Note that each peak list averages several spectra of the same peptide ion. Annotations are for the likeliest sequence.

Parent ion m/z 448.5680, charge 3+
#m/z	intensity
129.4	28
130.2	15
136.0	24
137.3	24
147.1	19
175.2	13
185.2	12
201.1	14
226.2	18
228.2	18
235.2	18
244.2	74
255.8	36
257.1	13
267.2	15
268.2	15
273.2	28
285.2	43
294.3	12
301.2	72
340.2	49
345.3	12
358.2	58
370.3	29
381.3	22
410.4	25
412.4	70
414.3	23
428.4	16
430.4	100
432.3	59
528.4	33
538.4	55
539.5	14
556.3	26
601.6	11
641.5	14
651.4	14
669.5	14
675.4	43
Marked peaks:
147.1 y1
244.2 y2
381.3 y3
528.4 y4
675.4 y5
301.2 b2
358.2 b3
228.2 b4²⁺
556.3 b5
669.5 b6
226.2 y2-H2O
340.2 b3-H2O
651.4 b6-H2O
273.2 a2
136.0 immonium Y
Sequences that fit:
1. HYGPTLFFHPK | 0.99
Mods: none; Formula: C67H90N16O14; Calculated monoisotopic mass: 1342.6822 Da; Explained intensity: 43%

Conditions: The sample was prepared from Zea mays. Fragmentation: HCD. MS2 resolution: low (0.5 m/z tolerance).